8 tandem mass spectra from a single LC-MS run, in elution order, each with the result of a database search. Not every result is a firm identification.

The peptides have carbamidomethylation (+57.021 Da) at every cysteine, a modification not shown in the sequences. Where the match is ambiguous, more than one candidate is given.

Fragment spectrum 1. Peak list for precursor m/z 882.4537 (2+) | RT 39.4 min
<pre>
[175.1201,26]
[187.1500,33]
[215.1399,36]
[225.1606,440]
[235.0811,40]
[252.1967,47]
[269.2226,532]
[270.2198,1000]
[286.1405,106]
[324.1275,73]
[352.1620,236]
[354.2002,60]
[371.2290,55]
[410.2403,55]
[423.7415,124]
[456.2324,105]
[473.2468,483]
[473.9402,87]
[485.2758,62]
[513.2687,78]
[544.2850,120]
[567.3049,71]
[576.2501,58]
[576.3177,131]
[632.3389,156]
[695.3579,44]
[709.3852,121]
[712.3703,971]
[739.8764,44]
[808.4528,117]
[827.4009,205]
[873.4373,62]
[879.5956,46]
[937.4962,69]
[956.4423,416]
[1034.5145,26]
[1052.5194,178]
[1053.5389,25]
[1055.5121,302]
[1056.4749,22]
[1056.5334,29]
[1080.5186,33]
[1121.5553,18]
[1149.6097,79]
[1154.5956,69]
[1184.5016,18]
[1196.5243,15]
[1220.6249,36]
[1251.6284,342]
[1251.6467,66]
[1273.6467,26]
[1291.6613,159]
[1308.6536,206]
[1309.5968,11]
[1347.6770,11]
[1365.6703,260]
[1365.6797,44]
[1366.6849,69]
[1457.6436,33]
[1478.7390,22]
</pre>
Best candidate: LGDLGGPVVEDPAAPNSR
Chance of being right: 99%
Monoisotopic mass: 1762.8850 Da
Residues the ladder does not order: L1-D3, P12-A13, P15-S17
Identified fragments: 175.1201 y1; 473.2468 y4; 544.2850 y5; 712.3703 y7; 827.4009 y8; 956.4423 y9; 1055.5121 y10; 1154.5956 y11; 1251.6284 y12; 1308.6536 y13; 1365.6797 y14; 1478.7390 y15; 739.8764 y15^2; 286.1405 b3; 513.2687 b6; 709.3852 b8; 808.4528 b9; 937.4962 b10; 1052.5194 b11; 1220.6249 b13; 1291.6613 b14; 695.3579 y7-17; 1347.6770 y14-18; 1034.5145 b11-18; 1273.6467 b14-18; 485.2758 a6; 873.4373 parent-18^2; 1366.6849 y14 isotope

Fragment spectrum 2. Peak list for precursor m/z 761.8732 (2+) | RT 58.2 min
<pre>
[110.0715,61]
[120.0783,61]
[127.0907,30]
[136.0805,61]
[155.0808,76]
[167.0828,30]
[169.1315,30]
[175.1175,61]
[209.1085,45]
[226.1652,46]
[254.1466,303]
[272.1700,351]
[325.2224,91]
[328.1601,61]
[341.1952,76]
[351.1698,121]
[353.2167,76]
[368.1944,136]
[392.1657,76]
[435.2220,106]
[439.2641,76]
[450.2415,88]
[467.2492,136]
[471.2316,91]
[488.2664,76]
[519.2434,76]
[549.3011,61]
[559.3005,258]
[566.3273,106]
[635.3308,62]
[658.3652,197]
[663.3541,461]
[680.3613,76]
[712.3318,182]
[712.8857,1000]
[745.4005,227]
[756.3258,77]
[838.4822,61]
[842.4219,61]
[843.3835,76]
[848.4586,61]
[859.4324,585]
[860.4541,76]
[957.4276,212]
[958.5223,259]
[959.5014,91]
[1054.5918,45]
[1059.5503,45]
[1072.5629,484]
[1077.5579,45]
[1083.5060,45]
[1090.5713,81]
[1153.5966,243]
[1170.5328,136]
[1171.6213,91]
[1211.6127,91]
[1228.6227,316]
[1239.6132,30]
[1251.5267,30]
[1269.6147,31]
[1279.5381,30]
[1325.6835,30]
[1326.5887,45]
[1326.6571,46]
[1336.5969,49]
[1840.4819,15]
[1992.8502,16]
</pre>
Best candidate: VPGVNVNSVAFS[Phospho]PR
Chance of being right: 99%
Monoisotopic mass: 1521.7341 Da
Residues the ladder does not order: P2-G3, N5-V6, S8-S12
Identified fragments: 175.1175 y1; 272.1700 y2; 843.3835 y7; 957.4276 y8; 1170.5328 y10; 1269.6147 y11; 712.3318 y13^2; 254.1466 b3; 353.2167 b4; 566.3273 b6; 680.3613 b7; 341.1952 y3-98; 488.2664 y4-98; 559.3005 y5-98; 658.3652 y6-98; 745.4005 y7-98; 859.4324 y8-98; 958.5223 y9-98; 1072.5629 y10-98; 1171.6213 y11-98; 1228.6227 y12-98; 1325.6835 y13-98; 450.2415 b5-17; 549.3011 b6-17; 663.3541 b7-17; 848.4586 b9-18; 1153.5966 b12-98; 169.1315 a2; 325.2224 a4; 712.8857 parent-98^2; 155.0808 int(PG); 328.1601 int(NVN); 120.0783 Imm-F

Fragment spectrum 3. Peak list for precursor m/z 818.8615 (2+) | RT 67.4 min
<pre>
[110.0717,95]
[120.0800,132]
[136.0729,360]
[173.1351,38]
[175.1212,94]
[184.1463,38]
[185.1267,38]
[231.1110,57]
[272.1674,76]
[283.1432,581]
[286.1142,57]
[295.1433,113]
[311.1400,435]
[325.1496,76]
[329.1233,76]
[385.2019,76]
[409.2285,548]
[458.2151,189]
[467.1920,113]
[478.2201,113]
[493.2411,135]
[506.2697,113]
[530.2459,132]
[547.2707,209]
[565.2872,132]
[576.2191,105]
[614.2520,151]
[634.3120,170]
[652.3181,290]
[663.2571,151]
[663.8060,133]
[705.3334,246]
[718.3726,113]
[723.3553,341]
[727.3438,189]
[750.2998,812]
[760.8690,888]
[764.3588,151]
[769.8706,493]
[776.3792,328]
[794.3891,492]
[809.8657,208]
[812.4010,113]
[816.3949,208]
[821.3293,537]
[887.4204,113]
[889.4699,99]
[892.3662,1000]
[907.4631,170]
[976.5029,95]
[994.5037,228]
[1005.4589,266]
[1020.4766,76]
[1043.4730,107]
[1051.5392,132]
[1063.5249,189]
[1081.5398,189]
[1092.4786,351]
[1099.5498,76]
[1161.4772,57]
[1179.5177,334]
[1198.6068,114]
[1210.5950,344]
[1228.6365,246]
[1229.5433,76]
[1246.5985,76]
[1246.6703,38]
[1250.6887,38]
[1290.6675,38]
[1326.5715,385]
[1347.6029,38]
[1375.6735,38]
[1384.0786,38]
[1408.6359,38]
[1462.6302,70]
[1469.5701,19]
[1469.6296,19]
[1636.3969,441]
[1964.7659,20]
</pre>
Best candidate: YFFSSLAASSS[Phospho]PHR
Chance of being right: 98%
Monoisotopic mass: 1635.7083 Da
Residues the ladder does not order: Y1-F2, P12-H13
Identified fragments: 175.1212 y1; 409.2285 y3; 576.2191 y4; 663.2571 y5; 750.2998 y6; 821.3293 y7; 892.3662 y8; 1005.4589 y9; 1092.4786 y10; 1179.5177 y11; 1326.5715 y12; 663.8060 y12^2; 311.1400 b2; 458.2151 b3; 816.3949 b7; 887.4204 b8; 1462.6302 b13; 565.2872 y5-98; 652.3181 y6-98; 723.3553 y7-98; 794.3891 y8-98; 907.4631 y9-98; 994.5037 y10-98; 1081.5398 y11-98; 1375.6735 y13-98; 614.2520 b5-18; 727.3438 b6-18; 1043.4730 b10-18; 283.1432 a2; 769.8706 parent-98^2; 809.8657 parent-18^2; 295.1433 int(FF); 110.0717 Imm-H; 120.0800 Imm-F; 136.0729 Imm-Y

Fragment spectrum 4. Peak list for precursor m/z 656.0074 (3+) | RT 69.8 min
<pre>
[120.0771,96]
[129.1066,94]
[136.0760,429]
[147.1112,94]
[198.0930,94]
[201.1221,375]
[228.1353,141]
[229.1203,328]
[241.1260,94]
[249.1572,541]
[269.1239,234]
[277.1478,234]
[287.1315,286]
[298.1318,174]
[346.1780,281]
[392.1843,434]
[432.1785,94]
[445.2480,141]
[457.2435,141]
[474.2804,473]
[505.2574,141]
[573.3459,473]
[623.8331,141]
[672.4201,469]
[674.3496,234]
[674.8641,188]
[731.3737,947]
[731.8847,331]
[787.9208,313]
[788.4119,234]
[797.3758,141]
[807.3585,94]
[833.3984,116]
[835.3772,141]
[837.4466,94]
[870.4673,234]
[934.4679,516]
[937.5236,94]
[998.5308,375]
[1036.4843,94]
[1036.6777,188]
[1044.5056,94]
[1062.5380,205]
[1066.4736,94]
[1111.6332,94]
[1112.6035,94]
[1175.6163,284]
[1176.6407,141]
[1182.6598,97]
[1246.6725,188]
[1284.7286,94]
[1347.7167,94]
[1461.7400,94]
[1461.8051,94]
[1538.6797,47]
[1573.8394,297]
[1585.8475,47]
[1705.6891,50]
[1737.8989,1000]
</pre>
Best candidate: DLYINTAIQM[Oxidation]DVVGNRK
Chance of being right: 99%
Monoisotopic mass: 1964.9990 Da
Residues the ladder does not order: D1-L2, M10-D11, G14-R16
Identified fragments: 147.1112 y1; 474.2804 y4; 573.3459 y5; 672.4201 y6; 934.4679 y8; 1062.5380 y9; 1175.6163 y10; 1246.6725 y11; 623.8331 y11^2; 1347.7167 y12; 674.3496 y12^2; 1461.7400 y13; 731.3737 y13^2; 787.9208 y14^2; 1737.8989 y15; 229.1203 b2; 392.1843 b3; 505.2574 b4; 457.2435 y4-17; 1044.5056 y9-18; 1182.6598 y11-64; 201.1221 a2; 228.1353 int(IN); 136.0760 Imm-Y

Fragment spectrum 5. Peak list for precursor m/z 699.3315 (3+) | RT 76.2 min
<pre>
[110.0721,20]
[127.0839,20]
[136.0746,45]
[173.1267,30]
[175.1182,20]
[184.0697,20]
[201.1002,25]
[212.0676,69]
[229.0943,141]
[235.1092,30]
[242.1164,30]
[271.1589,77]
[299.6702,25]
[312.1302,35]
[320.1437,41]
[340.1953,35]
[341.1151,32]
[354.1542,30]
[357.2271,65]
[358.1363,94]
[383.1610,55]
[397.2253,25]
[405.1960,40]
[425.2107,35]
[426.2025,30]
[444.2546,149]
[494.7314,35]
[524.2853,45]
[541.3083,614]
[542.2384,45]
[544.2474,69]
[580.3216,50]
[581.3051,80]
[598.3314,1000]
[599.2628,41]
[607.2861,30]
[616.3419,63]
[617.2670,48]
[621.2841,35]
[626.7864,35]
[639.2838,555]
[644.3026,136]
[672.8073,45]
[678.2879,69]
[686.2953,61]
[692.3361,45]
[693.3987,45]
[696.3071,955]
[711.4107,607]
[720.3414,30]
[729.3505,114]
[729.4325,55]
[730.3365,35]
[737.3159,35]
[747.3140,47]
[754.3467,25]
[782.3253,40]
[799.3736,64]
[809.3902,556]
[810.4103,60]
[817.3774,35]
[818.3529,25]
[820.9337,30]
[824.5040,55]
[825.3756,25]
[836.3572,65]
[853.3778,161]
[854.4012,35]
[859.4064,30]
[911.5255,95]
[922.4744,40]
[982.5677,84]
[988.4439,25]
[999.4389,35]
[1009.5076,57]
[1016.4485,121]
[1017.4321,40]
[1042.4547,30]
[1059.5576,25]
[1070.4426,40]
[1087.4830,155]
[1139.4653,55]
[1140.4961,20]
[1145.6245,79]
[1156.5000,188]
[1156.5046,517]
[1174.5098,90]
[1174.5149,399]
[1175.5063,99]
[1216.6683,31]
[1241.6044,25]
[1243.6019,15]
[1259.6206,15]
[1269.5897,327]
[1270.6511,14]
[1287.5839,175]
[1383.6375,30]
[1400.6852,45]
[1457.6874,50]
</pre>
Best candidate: NNELSSHAYASILGPSLS[Phospho]R
Chance of being right: 95%
Also possible: NNELSSHAYASILGPS[Phospho]LSR 5%
Too few site-determining ions to place the modification firmly.
Monoisotopic mass: 2094.9735 Da
Residues the ladder does not order: L4-A8, S16-S18
Identified fragments (first sequence): 175.1182 y1; 542.2384 y4; 639.2838 y5; 320.1437 y5^2; 696.3071 y6; 809.3902 y7; 405.1960 y7^2; 922.4744 y8; 1009.5076 y9; 1243.6019 y11; 229.0943 b2; 358.1363 b3; 853.3778 b8; 1016.4485 b9; 1087.4830 b10; 544.2474 b10^2; 1174.5149 b11; 1287.5839 b12; 644.3026 b12^2; 1400.6852 b13; 1457.6874 b14; 729.3505 b14^2; 357.2271 y3-98; 444.2546 y4-98; 541.3083 y5-98; 621.2841 y5-18; 271.1589 y5-98^2; 598.3314 y6-98; 678.2879 y6-18; 299.6702 y6-98^2; 711.4107 y7-98; 824.5040 y8-98; 911.5255 y9-98; 982.5677 y10-98; 1145.6245 y11-98; 1216.6683 y12-98; 820.9337 y16-98^2; 212.0676 b2-17; 341.1151 b3-17; 383.1610 b7-17^2; 836.3572 b8-17; 1070.4426 b10-17; 1156.5000 b11-18; 1269.5897 b12-18; 1383.6375 b13-17; 692.3361 b13-17^2; 720.3414 b14-18^2; 201.1002 a2; 988.4439 a9; 235.1092 int(AY); 312.1302 int(SSH); 425.2107 int(LSSH); 110.0721 Imm-H; 136.0746 Imm-Y

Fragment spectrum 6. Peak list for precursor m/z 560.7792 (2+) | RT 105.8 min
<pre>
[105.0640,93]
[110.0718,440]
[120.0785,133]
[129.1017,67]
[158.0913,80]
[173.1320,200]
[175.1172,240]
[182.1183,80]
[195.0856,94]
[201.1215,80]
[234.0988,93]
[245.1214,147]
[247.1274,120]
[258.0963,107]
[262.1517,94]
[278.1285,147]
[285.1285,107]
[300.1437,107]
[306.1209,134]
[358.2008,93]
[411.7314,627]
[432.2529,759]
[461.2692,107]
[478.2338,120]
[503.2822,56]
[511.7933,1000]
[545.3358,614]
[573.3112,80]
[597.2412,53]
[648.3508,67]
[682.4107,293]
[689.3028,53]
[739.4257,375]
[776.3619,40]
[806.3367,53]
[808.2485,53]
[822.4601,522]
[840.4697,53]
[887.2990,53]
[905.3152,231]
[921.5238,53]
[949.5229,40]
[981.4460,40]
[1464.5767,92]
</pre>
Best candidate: TVT[Phospho]GHLGISR
Chance of being right: 99%
Monoisotopic mass: 1119.5438 Da
Residues the ladder does not order: T1-V2, G7-I8
Identified fragments: 175.1172 y1; 262.1517 y2; 432.2529 y4; 545.3358 y5; 682.4107 y6; 739.4257 y7; 201.1215 b2; 689.3028 b6; 158.0913 y1-17; 245.1214 y2-17; 822.4601 y8-98; 411.7314 y8-98^2; 921.5238 y9-98; 461.2692 y9-98^2; 478.2338 b5-98; 648.3508 b7-98; 511.7933 parent-98^2; 195.0856 int(GH); 110.0718 Imm-H

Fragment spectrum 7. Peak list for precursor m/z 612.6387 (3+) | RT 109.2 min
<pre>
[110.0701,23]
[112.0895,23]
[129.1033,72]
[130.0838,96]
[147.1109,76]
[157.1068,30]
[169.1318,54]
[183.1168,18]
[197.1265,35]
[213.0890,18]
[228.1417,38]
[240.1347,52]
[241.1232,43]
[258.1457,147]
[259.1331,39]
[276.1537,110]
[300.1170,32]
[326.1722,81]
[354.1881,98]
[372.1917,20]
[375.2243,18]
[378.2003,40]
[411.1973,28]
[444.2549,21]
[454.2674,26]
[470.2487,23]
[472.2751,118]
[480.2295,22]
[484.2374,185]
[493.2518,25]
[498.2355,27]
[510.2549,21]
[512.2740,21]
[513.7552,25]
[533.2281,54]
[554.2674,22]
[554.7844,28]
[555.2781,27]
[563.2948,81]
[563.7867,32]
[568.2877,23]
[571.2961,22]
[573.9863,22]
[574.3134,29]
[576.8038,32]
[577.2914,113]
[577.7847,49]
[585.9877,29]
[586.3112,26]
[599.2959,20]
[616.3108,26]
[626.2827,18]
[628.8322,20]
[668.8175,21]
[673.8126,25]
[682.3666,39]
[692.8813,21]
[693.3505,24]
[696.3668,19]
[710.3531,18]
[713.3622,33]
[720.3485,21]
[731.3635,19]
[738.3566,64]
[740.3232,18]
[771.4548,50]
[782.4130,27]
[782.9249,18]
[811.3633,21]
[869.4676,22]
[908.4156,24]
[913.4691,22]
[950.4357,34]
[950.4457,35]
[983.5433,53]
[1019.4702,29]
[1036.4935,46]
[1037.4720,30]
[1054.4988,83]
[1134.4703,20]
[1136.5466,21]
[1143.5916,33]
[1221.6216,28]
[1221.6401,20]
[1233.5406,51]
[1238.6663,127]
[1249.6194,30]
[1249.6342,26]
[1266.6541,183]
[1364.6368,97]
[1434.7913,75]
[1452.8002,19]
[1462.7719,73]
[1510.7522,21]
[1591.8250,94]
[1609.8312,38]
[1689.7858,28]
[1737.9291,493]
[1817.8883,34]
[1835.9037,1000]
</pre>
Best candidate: RAGS[Phospho]GSTRPDSVLPVEK
Chance of being right: 55%
Also possible: RAGSGS[Phospho]TRPDSVLPVEK 35%; RAGSGST[Phospho]RPDSVLPVEK 10%
Too few site-determining ions to place the modification firmly.
Identified fragments (first sequence): 147.1109 y1; 276.1537 y2; 375.2243 y3; 472.2751 y4; 771.4548 y7; 983.5433 y9; 692.8813 y13^2; 228.1417 b2; 950.4357 b9; 533.2281 b10^2; 626.2827 b12^2; 1364.6368 b13; 1689.7858 b16; 129.1033 y1-18; 130.0838 y1-17; 258.1457 y2-18; 259.1331 y2-17; 454.2674 y4-18; 869.4676 y8-17; 354.1881 b4-98; 498.2355 b6-98; 599.2959 b7-98; 378.2003 b8-98^2; 484.2374 b10-98^2; 1054.4988 b11-98; 1134.4703 b11-18; 1233.5406 b12-18; 577.2914 b12-98^2; 1266.6541 b13-98; 673.8126 b13-18^2; 682.3666 b14-98^2; 1462.7719 b15-98; 1591.8250 b16-98; 1835.9037 parent; 300.1170 int(PDS); 326.1722 int(PVE); 512.2740 int(PDSVL)

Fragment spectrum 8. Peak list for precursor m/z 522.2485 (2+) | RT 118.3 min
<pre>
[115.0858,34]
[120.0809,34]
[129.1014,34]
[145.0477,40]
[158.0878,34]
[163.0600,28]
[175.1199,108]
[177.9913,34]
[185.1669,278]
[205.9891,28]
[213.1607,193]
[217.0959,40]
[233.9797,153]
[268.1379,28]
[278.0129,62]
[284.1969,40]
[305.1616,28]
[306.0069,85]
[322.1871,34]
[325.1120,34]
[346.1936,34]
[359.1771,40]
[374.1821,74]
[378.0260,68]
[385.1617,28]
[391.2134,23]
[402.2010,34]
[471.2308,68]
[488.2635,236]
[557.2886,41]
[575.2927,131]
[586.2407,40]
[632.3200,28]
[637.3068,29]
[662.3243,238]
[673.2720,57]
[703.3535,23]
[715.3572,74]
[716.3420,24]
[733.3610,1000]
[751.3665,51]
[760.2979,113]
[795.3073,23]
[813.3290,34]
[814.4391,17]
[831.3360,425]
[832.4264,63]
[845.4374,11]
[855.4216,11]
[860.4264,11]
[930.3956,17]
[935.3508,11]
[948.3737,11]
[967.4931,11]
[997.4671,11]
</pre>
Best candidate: LVASSPS[Phospho]FR
Chance of being right: 98%
Monoisotopic mass: 1042.4849 Da
Residues the ladder does not order: P6-S7
Identified fragments: 175.1199 y1; 322.1871 y2; 586.2407 y4; 673.2720 y5; 760.2979 y6; 831.3360 y7; 930.3956 y8; 213.1607 b2; 284.1969 b3; 305.1616 y2-17; 391.2134 y3-98; 488.2635 y4-98; 575.2927 y5-98; 662.3243 y6-98; 733.3610 y7-98; 813.3290 y7-18; 832.4264 y8-98; 185.1669 a2; 120.0809 Imm-F

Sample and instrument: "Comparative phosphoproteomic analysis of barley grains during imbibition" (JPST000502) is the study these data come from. Experimental condition: organism: Hordeum vulgare; strain: Golden Promise; material: embryo; extract: phosphopeptide enrichment (HAMMOC, titania). Digestion enzyme: trypsin. Recorded on TripleTOF 5600.